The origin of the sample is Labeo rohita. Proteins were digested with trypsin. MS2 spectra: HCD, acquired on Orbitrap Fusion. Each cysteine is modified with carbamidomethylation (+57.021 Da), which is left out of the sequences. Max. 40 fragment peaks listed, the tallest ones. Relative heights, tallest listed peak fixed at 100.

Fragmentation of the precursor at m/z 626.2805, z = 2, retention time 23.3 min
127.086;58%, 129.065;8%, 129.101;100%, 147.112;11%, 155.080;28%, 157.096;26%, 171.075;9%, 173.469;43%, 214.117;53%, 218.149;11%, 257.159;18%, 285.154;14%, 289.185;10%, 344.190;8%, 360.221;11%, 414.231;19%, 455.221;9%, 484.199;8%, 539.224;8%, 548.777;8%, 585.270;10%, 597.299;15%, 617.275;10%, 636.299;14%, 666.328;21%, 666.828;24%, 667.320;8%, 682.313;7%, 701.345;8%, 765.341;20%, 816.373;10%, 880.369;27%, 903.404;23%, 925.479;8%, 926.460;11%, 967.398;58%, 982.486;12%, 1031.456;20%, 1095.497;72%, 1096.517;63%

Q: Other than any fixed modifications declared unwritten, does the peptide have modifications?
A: Yes, modified as follows: oxidation on M9.

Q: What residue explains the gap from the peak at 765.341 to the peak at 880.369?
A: Subtraction gives 115.028, which matches the residue mass of aspartate (D) (115.027).

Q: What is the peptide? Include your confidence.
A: GVGASDEEM(ox)AAAK
Conf.: 99%

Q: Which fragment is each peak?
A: 147.11 is y1, 218.15 is y2, 289.19 is y3, 360.22 is y4, 636.30 is y6, 765.34 is y7, 880.37 is y8, 967.40 is y9, 484.20 is y9^2, 157.10 is b2, 214.12 is b3, 285.15 is b4, 701.35 is y7-CH4SO, 816.37 is y8-CH4SO, 903.40 is y9-CH4SO, 1031.46 is y11-CH4SO, 539.22 is y11-H2O^2, 129.10 is a2, 257.16 is a4, 617.28 is precursor-H2O^2, 129.07 is internal-GA

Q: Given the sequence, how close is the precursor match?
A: We calculate m/z 626.2797, so the error is +1.2 ppm.